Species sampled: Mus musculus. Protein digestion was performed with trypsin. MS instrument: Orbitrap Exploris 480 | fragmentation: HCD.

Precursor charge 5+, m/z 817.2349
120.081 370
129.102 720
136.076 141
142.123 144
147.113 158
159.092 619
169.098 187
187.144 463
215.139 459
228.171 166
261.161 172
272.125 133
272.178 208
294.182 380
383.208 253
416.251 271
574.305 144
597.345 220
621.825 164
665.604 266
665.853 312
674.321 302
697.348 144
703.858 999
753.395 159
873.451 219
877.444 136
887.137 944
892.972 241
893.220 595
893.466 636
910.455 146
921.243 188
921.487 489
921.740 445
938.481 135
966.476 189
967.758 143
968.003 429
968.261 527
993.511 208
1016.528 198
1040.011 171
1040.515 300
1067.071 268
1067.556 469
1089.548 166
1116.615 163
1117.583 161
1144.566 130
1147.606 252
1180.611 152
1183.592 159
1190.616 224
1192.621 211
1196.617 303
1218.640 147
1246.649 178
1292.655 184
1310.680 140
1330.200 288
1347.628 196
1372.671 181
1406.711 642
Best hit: ITWLAESTHALSIPAVC[+57.0215]VTYEHLITKPVLGKDEDFK, probability 0.90
Modifications: carbamidomethylation on C17; Theoretical neutral mass: 4081.1234 Da; Intensity explained: 34%; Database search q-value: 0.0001; Protein match: Bifunctional glutamate/proline--tRNA ligase (Eprs1, Q8CGC7); Location: 607-642; Taxon: Mus musculus; Order not fixed by the main ion series: I1-T2, W3-S12, P14-V16, T19-K26, P27-D34
Peak identities: y1 (147.113), y2 (294.182), y10 (1147.606), y10^2+ (574.305), y10^3+ (383.208), y18^2+ (1067.071), y19^2+ (1116.615), y20^2+ (1196.617), y23^2+ (1330.200), y23^3+ (887.137), b2 (215.139), b12 (1310.680), y1-H2O (129.102), b12-H2O (1292.655), a2 (187.144), imm(F) (120.081), imm(Y) (136.076), imm(W) (159.092)